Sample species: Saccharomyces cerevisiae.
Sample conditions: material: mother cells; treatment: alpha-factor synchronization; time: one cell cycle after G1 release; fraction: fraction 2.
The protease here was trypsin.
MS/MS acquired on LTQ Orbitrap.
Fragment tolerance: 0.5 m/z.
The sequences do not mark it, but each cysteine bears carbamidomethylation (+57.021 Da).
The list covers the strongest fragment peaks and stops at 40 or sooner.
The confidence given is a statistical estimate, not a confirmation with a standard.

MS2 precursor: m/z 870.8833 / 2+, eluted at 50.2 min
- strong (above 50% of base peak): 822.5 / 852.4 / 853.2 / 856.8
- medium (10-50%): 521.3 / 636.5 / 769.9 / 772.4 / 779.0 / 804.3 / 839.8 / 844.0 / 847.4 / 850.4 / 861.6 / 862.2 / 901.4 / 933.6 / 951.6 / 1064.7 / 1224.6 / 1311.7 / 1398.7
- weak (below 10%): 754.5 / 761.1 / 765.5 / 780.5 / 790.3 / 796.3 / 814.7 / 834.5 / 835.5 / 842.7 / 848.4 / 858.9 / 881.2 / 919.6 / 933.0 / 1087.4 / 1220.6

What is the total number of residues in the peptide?
Residue count: 17.

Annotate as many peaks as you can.
521.3 = y5, 636.5 = y6, 765.5 = y7, 822.5 = y8, 951.6 = y9, 1064.7 = y10, 1224.6 = y11, 1311.7 = y12, 1398.7 = y13, 779.0 = y15^2, 814.7 = y16^2, 919.6 = b9, 1220.6 = b12, 769.9 = y15-H2O^2, 901.4 = b9-H2O, 861.6 = precursor-H2O^2

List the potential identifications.
LAGTSSCIEGEDGSETK (near certain)

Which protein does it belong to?
Box C/D snoRNA protein 1 (BCD1, P38772), residues 211 to 227.

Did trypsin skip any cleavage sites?
No.

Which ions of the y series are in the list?
y5, y6, y7, y8, y9, y10, y11, y12, y13, y15 and y16.

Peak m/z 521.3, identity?
m/z 521.3 is due to y5, that is, the last 5 residues (GSETK), charge 1+.